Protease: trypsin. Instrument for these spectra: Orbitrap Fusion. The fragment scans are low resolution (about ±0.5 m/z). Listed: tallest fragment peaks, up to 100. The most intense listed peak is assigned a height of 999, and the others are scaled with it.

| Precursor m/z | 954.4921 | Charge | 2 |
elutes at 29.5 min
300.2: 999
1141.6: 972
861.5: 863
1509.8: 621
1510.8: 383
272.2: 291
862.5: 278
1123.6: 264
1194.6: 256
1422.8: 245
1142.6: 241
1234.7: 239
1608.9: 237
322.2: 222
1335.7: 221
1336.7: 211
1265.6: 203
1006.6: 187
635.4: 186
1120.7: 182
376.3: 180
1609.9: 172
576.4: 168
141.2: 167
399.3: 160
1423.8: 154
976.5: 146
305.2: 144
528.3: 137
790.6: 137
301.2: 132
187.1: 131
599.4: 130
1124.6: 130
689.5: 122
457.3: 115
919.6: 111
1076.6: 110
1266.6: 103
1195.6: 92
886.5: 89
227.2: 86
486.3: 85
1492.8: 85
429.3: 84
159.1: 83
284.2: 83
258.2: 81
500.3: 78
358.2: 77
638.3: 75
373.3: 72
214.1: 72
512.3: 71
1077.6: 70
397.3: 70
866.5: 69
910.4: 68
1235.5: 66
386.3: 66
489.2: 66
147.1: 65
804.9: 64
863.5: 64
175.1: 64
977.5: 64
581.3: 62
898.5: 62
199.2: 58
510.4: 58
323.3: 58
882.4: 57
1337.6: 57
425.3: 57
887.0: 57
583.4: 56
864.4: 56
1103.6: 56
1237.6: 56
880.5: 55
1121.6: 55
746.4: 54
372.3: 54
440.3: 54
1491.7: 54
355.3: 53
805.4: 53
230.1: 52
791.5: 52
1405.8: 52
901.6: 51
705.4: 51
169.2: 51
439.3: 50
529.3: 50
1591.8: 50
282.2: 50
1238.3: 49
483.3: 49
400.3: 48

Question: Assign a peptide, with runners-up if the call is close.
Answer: LWVSSTNNSETLSLAGTK
Reliability: 0.99

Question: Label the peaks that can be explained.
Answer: [(147.1, "y1+"), (159.1, "imm W"), (272.2, "a2+"), (282.2, "b2-H2O+"), (300.2, "b2+"), (305.2, "y3+"), (358.2, "y4-H2O+"), (376.3, "y4+"), (399.3, "b3+"), (400.3, "b3+ 13C"), (486.3, "b4+"), (489.2, "y5+"), (576.4, "y6+"), (689.5, "y7+"), (790.6, "y8+"), (791.5, "y8+ 13C"), (901.6, "y9-H2O+"), (919.6, "y9+"), (1006.6, "y10+"), (1103.6, "y11-NH3+"), (1120.7, "y11+"), (1121.6, "y11+ 13C"), (1234.7, "y12+"), (1235.5, "y12+ 13C"), (1335.7, "y13+"), (1336.7, "y13+ 13C"), (1405.8, "y14-NH3+"), (1422.8, "y14+"), (1423.8, "y14+ 13C"), (1491.7, "y15-H2O+"), (1492.8, "y15-NH3+"), (1509.8, "y15+"), (1510.8, "y15+ 13C"), (1591.8, "y16-NH3+"), (1608.9, "y16+"), (1609.9, "y16+ 13C")]

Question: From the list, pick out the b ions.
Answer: b2, b3 and b4.

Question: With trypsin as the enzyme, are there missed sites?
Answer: Missed cleavages: none.

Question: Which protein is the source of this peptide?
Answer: Aminotransferase class-III (Nmar_0148, A9A1S7), residues 284 to 301.

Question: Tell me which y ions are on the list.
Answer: y1, y3, y4, y5, y6, y7, y8, y9, y10, y11, y12, y13, y14, y15 and y16.